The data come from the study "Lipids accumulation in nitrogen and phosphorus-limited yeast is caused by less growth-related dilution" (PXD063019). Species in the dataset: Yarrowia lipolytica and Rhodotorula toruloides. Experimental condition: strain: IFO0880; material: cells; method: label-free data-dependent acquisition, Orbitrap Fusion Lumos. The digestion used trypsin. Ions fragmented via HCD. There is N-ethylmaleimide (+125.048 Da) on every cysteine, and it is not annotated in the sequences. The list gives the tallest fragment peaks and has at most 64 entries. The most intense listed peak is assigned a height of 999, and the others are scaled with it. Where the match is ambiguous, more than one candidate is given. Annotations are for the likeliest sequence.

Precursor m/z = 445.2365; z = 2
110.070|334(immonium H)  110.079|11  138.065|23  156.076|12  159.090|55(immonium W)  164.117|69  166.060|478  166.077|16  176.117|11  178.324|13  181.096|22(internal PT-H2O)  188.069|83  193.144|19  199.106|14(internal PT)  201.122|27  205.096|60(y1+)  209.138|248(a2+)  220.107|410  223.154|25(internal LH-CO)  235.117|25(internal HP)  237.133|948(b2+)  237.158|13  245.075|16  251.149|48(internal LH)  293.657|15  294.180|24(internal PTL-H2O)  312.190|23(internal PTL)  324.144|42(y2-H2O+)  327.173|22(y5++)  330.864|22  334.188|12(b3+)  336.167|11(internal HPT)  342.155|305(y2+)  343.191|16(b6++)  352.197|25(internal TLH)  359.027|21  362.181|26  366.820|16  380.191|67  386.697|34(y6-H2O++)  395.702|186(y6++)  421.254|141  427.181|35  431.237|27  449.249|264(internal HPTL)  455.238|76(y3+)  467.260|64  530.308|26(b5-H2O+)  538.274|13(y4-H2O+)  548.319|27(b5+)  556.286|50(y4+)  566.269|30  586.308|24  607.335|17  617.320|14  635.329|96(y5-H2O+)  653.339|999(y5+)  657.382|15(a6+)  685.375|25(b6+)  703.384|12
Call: VHPTLHW
Certainty: 99%
Close rivals: none found
PTMs: none | Theoretical neutral mass: 888.4606 Da | Intensity explained: 70% | Bonds covered: 6 of 6 | Neutral mass: 888.458 Da | Residues whose order the peaks leave open: none